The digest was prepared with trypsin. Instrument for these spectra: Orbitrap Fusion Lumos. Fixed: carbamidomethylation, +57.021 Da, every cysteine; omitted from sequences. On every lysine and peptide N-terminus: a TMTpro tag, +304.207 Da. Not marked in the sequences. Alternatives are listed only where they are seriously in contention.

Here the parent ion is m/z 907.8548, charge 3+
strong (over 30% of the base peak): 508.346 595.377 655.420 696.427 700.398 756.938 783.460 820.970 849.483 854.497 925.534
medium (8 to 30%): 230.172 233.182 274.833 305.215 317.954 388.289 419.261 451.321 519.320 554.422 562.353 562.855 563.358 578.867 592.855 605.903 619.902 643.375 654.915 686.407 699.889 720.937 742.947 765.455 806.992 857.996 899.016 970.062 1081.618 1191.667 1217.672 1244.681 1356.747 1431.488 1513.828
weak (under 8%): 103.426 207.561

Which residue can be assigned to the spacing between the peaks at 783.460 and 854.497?
Measured gap 71.037 versus residue mass 71.037: a match to alanine (A).

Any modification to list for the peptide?
No, none.

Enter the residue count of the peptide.
A total of 18 residues.

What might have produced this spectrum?
1. NKGEFTNLQGVAASTSGK (99%)

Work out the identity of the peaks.
mz,ion
451.321,y1 +K
508.346,y2 +G
595.377,y3 +S
696.427,y4 +T
783.460,y5 +S
854.497,y6 +A
925.534,y7 +A
1081.618,y9 +GV
419.261,b1 +N
519.320,b4(2+) +KGE
592.855,b5(2+) +F
643.375,b6(2+) +T
700.398,b7(2+) +N
756.938,b8(2+) +L
820.970,b9(2+) +Q
849.483,b10(2+) +G
899.016,b11(2+) +V
970.062,b13(2+) +AA
765.455,y5-H2O
1191.667,y10-H2O
305.215,whole tag